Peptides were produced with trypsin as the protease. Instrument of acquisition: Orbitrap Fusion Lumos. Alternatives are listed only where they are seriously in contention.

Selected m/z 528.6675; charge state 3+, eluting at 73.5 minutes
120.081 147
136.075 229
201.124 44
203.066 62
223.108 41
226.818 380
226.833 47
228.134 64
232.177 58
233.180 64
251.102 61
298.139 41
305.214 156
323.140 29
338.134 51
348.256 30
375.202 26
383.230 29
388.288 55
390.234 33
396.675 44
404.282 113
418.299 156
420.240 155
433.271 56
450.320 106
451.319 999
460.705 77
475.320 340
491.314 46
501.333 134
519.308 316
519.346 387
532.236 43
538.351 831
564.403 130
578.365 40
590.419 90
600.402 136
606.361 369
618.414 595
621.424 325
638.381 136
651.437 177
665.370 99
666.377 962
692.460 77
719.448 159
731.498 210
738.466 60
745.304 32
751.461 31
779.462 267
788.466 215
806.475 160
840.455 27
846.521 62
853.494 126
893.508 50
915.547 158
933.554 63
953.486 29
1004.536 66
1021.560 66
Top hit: [TMTpro]-LTVLDSLSK[TMTpro] - firm
Chemical formula: C59[13C]14H128N12[15N]4O21; Intensity explained: 43%; Cleavages seen: 8 of 8; Precursor neutral mass: 1582.981 Da; Order not shown by the fragments: none
Explained peaks: [(451.319, "y1+"), (538.351, "y2+"), (651.437, "y3+"), (738.466, "y4+"), (853.494, "y5+"), (418.299, "b1+"), (519.346, "b2+"), (618.414, "b3+"), (731.498, "b4+"), (846.521, "b5+"), (933.554, "b6+"), (501.333, "b2-H2O+"), (600.402, "b3-H2O+"), (915.547, "b6-H2O+"), (590.419, "a3+"), (201.124, "internal TV"), (203.066, "internal DS"), (305.214, "cleaved tag")]
Likely also present: [TMTpro]-DVFINAGIK[TMTpro], charge 3, m/z 528.99; its peaks: b2+ 519.308, y2+ 564.403, y3+ 621.424, b3+ 666.377, y4+ 692.460, b4+ 779.462, b5+ 893.508, b7+ 1021.560